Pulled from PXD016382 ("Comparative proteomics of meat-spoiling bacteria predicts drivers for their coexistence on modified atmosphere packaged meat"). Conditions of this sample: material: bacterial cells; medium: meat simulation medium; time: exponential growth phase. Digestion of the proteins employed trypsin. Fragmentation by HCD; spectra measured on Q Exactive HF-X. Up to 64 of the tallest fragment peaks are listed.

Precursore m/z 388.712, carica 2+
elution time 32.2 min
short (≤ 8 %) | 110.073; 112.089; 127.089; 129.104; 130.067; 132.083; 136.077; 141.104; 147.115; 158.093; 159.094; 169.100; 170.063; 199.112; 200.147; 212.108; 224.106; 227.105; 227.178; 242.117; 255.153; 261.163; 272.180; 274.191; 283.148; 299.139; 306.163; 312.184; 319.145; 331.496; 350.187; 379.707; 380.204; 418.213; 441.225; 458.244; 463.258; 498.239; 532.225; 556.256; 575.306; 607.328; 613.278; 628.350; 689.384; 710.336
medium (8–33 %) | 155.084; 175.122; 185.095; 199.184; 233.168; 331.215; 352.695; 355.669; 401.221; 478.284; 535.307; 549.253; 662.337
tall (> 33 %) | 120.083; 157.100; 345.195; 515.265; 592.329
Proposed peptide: SPGGFGVR 0.99
Elemental formula: C34H53N11O10
Bonds covered: 7 of 7
Marked peaks: 592.329 -> y6, 345.195 -> y7(2+), 157.100 -> a2, 515.265 -> int. PGGFGV, 120.083 -> imm(F), 175.122 -> y1, 535.307 -> y5, 185.095 -> b2, 478.284 -> y4, 331.215 -> y3, 155.084 -> int. PG, 689.384 -> y7, 224.106 -> b3-H2O, 242.117 -> b3, 127.089 -> int. PG-CO, 212.108 -> int. PGG, 379.707 -> parent-H2O(2+), 158.093 -> y1-NH3, 274.191 -> y2, 575.306 -> y6-NH3, 299.139 -> b4, 319.145 -> int. GGFG, 112.089 -> imm(R-NH3)